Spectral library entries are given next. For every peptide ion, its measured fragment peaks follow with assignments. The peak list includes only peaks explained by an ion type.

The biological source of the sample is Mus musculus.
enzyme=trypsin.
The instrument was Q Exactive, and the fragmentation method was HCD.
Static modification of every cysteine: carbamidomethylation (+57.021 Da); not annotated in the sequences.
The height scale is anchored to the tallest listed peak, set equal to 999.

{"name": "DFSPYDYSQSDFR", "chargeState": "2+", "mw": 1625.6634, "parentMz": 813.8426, "mzs": [175.119, 235.108, 263.102, 322.187, 639.274, 739.335, 902.399, 1017.422, 1180.496, 1277.529], "intensities": [259, 880, 260, 999, 728, 811, 828, 974, 652, 918], "label": ["y1+", "a2+", "b2+", "y2+", "y10++", "y6+", "y7+", "y8+", "y9+", "y10+"]}
Certainty: 99%

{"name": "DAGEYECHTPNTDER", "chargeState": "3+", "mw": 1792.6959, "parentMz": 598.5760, "mzs": [136.076, 159.077, 175.119, 187.072, 239.114, 244.093, 265.118, 293.115, 298.096, 304.163, 476.218, 528.189, 556.733, 565.241, 620.756, 621.249, 702.787, 711.296, 731.333, 795.322, 804.322, 832.388, 969.437], "intensities": [270, 999, 191, 558, 78, 216, 98, 100, 64, 844, 97, 61, 68, 75, 78, 63, 181, 356, 860, 176, 474, 397, 195], "label": ["immonium Y", "a2+", "y1+", "b2+", "int(HT)", "b3+", "int(EY-CO)", "int(EY)", "int(CH)", "y2+", "y8-H2O++", "int(ECHT)", "y9-NH3++", "y9++", "y10-H2O++", "y10-NH3++", "y11-NH3++", "y11++", "y6+", "y13-H2O++", "y13++", "y7+", "y8+"]}
Certainty: 99%